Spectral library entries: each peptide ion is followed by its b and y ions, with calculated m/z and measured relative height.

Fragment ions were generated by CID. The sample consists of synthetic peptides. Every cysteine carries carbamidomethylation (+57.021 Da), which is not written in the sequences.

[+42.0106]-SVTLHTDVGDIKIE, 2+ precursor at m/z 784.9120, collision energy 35
261.145 500 "y2"
330.166 400 "b3"
389.239 1600 "y3"
443.250 300 "b4"
502.324 3000 "y4"
563.791 900 "y10 2+"
580.309 1500 "b5"
590.796 100 "b11 2+"
617.350 200 "y5"
620.333 400 "y11 2+"
654.843 200 "b12 2+"
670.856 700 "y12 2+"
674.372 1100 "y6"
681.357 1000 "b6"
711.385 10000 "b13 2+"
720.391 600 "y13 2+"
773.440 1500 "y7"
796.384 1899 "b7"
888.467 800 "y8"
895.452 2400 "b8"
952.473 600 "b9"
989.515 2100 "y9"
1067.500 7100 "b10"
1126.574 2600 "y10"
1180.584 8101 "b11"
1239.658 300 "y11"
1308.679 2000 "b12"
1340.706 200 "y12"

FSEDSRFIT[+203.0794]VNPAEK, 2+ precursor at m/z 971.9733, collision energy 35
276.155 300 "y2"
347.193 300 "y3"
444.245 4399 "y4"
479.177 100 "b4"
558.288 3000 "y5"
566.209 200 "b5"
611.322 100 "y9 2+"
657.357 900 "y6"
689.372 1300 "y10 2+"
693.333 200 "b10 2+"
722.310 1700 "b6"
732.888 10000 "y11 2+"
750.354 200 "b11 2+"
790.402 1000 "y12 2+"
834.399 300 "b13 2+"
854.923 400 "y13 2+"
898.439 400 "y14 2+"
961.484 600 "y7"
982.463 2900 "b8"
1221.636 900 "y9"
1286.590 700 "b9"
1385.658 1200 "b10"
1464.769 1801 "y11"
1499.701 3799 "b11"
1667.791 1200 "b13"
1796.834 1000 "b14"

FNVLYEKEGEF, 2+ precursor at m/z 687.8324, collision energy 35
262.119 4900 "b2"
295.129 300 "y2"
352.150 200 "y3"
361.187 5098 "b3"
447.740 300 "b7 2+"
451.201 200 "y7 2+"
474.271 2300 "b4"
481.193 500 "y4"
507.743 200 "y8 2+"
512.261 200 "b8 2+"
540.772 300 "b9 2+"
557.277 700 "y9 2+"
605.293 6499 "b10 2+"
609.288 3000 "y5"
614.298 1700 "y10 2+"
637.334 2200 "b5"
738.330 4800 "y6"
766.377 1400 "b6"
894.472 500 "b7"
901.394 10000 "y7"
1014.478 5498 "y8"
1023.515 900 "b8"
1080.536 600 "b9"
1113.546 2100 "y9"
1209.579 2400 "b10"
1227.589 100 "y10"

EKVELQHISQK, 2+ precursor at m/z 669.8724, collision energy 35
258.145 1837 "b2"
275.171 510 "y2"
357.213 3164 "b3"
362.203 6431 "y3"
427.248 204 "y7 2+"
432.732 204 "b7 2+"
475.287 3469 "y4"
486.256 1224 "b4"
489.274 102 "b8 2+"
491.769 612 "y8 2+"
532.790 612 "b9 2+"
541.304 4082 "y9 2+"
596.820 2654 "b10 2+"
599.340 1122 "b5"
605.351 5815 "y10 2+"
612.346 8062 "y5"
727.398 1428 "b6"
740.405 5205 "y6"
853.489 7144 "y7"
864.457 2347 "b7"
977.541 6431 "b8"
982.532 10000 "y8"
1064.573 2142 "b9"
1081.600 9795 "y9"
1192.632 2041 "b10"
1209.695 102 "y10"

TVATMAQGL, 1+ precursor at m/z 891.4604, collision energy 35
272.160 225 "b3"
317.182 562 "y3"
373.208 450 "b4"
388.219 1236 "y4"
504.249 1573 "b5"
519.260 1349 "y5"
575.286 2810 "b6"
620.307 3035 "y6"
691.344 3933 "y7"
703.344 9888 "b7"
760.366 10000 "b8"

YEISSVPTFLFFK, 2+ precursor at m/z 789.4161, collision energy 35
293.113 1400 "b2"
294.181 300 "y2"
406.197 700 "b3"
441.250 400 "y3"
450.255 100 "y7 2+"
493.229 300 "b4"
554.334 300 "y4"
580.261 300 "b5"
643.363 1300 "y11 2+"
679.330 1801 "b6"
899.503 10000 "y7"
998.571 1600 "y8"
1085.603 1400 "y9"
1137.583 200 "b10"
1172.635 2600 "y10"
1285.719 1700 "y11"

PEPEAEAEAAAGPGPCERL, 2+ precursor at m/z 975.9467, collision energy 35
453.198 400 "b4"
478.735 200 "y9 2+"
524.235 300 "b5"
614.293 100 "y12 2+"
653.278 800 "b6"
674.329 800 "y5"
714.333 200 "y14 2+"
724.315 600 "b7"
731.350 300 "y6"
828.403 5098 "y7"
853.357 1600 "b8"
862.899 9399 "y17 2+"
885.425 10000 "y8"
910.399 1600 "b18 2+"
924.395 1500 "b9"
927.420 300 "y18 2+"
956.462 3201 "y9"
995.432 1200 "b10"
1027.499 2600 "y10"
1066.469 3601 "b11"
1098.536 2600 "y11"
1123.490 1899 "b12"
1227.579 1700 "y12"
1277.564 600 "b14"
1298.616 1801 "y13"
1427.658 900 "y14"
1498.695 600 "y15"
1534.648 100 "b16"
1724.791 500 "y17"

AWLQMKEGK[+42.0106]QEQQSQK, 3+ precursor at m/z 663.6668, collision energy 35
258.124 1700 "b2"
362.203 400 "y3"
371.208 600 "b3"
438.215 200 "y7 2+"
490.262 400 "y4"
499.266 300 "b4"
523.267 200 "y8 2+"
551.778 200 "y9 2+"
557.789 400 "b9 2+"
616.299 200 "y10 2+"
618.321 600 "y5"
621.819 500 "b10 2+"
630.307 400 "b5"
680.347 900 "y11 2+"
686.340 400 "b11 2+"
745.867 2400 "y12 2+"
747.363 800 "y6"
750.369 400 "b12 2+"
758.402 100 "b6"
809.896 4199 "y13 2+"
814.398 600 "b13 2+"
857.914 1300 "b14 2+"
866.438 10000 "y14 2+"
875.422 700 "y7"
887.444 200 "b7"
921.944 800 "b15 2+"
944.466 100 "b8"
1114.571 200 "b9"

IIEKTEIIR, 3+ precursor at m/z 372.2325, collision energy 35
175.119 500 "y1"
201.147 400 "y3 2+"
227.175 1200 "b2"
288.203 300 "y2"
356.218 200 "b3"
357.705 500 "b6 2+"
380.240 300 "y6 2+"
401.287 300 "y3"
444.761 10000 "y7 2+"
501.303 3401 "y8 2+"
530.330 400 "y4"
631.377 200 "y5"

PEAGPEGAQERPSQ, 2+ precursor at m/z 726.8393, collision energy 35
227.103 1071 "b2"
298.140 1071 "b3"
331.161 3215 "y3"
355.161 1428 "b4"
452.214 357 "b5"
487.262 2856 "y4"
501.236 357 "y9 2+"
549.762 2500 "y10 2+"
561.762 1428 "b11 2+"
578.273 2142 "y11 2+"
581.257 2142 "b6"
610.289 714 "b12 2+"
613.792 1428 "y12 2+"
616.305 2142 "y5"
638.278 2142 "b7"
653.805 5713 "b13 2+"
678.313 2500 "y13 2+"
709.315 10000 "b8"
744.363 3215 "y6"
815.401 2856 "y7"
837.374 714 "b9"
872.422 2856 "y8"
966.416 1071 "b10"
1098.517 5356 "y10"
1122.517 4285 "b11"
1155.539 2142 "y11"
1226.576 1786 "y12"
1306.602 714 "b13"

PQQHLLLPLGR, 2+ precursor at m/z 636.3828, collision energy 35
226.119 1522 "b2"
232.140 326 "y2"
302.664 109 "b5 2+"
345.224 435 "y3"
354.177 1957 "b3"
391.268 652 "y7 2+"
415.748 109 "b7 2+"
442.277 10000 "y4"
459.798 217 "y8 2+"
491.236 1740 "b4"
520.816 326 "b9 2+"
523.827 1087 "y9 2+"
549.327 217 "b10 2+"
555.361 6846 "y5"
587.856 1522 "y10 2+"
604.320 7173 "b5"
668.445 9458 "y6"
717.404 4238 "b6"
781.529 4456 "y7"
830.488 8589 "b7"
918.588 6631 "y8"
927.541 217 "b8"
1040.625 652 "b9"
1046.647 4565 "y9"
1097.647 326 "b10"

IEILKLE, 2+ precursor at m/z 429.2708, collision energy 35
148.060 100 "y1"
243.134 5801 "b2"
261.145 200 "y2"
308.207 100 "y5 2+"
355.744 200 "b6 2+"
356.218 1000 "b3"
389.239 600 "y3"
469.302 300 "b4"
502.324 2100 "y4"
597.397 200 "b5"
615.408 10000 "y5"
710.481 300 "b6"
744.450 800 "y6"